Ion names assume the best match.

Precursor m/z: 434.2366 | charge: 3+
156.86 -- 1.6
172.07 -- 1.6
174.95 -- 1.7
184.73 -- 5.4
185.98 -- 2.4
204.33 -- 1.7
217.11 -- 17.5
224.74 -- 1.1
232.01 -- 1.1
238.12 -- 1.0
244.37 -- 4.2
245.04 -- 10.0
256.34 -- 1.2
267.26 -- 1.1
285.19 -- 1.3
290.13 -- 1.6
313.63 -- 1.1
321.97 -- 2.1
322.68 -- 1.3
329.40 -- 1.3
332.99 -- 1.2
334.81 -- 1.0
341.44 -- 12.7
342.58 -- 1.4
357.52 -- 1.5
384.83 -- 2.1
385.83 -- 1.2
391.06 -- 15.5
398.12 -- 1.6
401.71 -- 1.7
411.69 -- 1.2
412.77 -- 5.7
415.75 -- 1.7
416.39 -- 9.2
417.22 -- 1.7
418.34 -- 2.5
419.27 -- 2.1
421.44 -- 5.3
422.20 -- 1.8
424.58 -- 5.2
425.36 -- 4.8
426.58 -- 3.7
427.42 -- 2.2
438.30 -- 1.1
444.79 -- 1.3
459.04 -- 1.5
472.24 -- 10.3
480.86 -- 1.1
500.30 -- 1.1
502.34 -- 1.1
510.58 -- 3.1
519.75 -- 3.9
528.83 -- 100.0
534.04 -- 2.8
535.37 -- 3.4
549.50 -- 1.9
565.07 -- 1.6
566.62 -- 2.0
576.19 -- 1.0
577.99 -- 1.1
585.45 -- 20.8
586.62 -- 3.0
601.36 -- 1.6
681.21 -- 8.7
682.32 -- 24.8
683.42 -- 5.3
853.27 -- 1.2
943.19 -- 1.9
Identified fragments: y(9)²⁺ 472.24 | y(10)²⁺ 528.83 | y(11)²⁺ 585.45 | b(2) 245.04 | y(8)-H2O²⁺ 412.77 | y(10)-H2O²⁺ 519.75 | a(2) 217.11
Putative peptide: MIITTTAHVEGK (prob. 0.99)
PTMs: none
Monoisotopic mass: 1299.6857 Da
Error: +1.8 ppm
Intensity explained: 48%
Bond coverage: 3 of 11
Source protein: UPF0145 protein C8U37_1214 (C8U37_1214, A0A2T5ICS8)
Protein positions: 1-12

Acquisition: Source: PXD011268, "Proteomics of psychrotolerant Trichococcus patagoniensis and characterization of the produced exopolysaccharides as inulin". Material from Trichococcus patagoniensis was analysed. The sample: strain: DSM 18806T; material: cells; treatment: growth at 30 °C; extract: French press lysate, in-gel tryptic digest; fraction: gel slice d. The enzyme used for digestion was trypsin. The measurements used LTQ Orbitrap as the mass spectrometer and CID for fragmentation. Fragment m/z values are accurate only to about 0.5.